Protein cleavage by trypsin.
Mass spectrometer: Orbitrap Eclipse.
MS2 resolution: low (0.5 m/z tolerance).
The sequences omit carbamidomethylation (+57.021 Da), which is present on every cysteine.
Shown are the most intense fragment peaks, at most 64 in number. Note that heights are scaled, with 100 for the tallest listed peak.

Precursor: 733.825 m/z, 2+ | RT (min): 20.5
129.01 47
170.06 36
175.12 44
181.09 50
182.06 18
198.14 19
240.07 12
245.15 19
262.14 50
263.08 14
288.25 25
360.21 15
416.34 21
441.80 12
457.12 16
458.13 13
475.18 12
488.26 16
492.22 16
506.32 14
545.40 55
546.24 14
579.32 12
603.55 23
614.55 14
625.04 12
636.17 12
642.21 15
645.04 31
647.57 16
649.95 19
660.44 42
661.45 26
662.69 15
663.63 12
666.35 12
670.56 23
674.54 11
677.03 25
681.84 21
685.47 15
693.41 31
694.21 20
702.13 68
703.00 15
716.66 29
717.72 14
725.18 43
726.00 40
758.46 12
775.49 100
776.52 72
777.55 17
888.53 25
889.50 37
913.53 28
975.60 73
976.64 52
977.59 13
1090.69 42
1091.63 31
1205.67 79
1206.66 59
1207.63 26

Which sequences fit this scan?
  NM(ox)DDSIDDEKLR - very high

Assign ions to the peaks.
y1 = 175.12, y2 = 288.25, y3 = 416.34, y4 = 545.40, y5 = 660.44, y6 = 775.49, y7 = 888.53, y8 = 975.60, y8(2+) = 488.26, y9 = 1090.69, y10 = 1205.67, y10(2+) = 603.55, y11(2+) = 677.03, b2 = 262.14, b4 = 492.22, b5 = 579.32, y6-17 = 758.46, b2-17 = 245.15, b3-17 = 360.21, b4-17 = 475.18, precursor-18(2+) = 725.18, y4+i = 546.24, y8+i = 976.64, y9+i = 1091.63, y10+i = 1206.66

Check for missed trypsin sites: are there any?
Number missed: 1, directly after K10.

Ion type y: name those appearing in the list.
y1, y2, y3, y4, y5, y6, y7, y8, y9, y10 and y11.

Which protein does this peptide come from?
Polyadenylate-binding protein (TGME49_224850, S8GEW7), residues 394 to 405.

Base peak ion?
m/z 775.49 = y6; the last 6 residues (DDEKLR), charge 1+.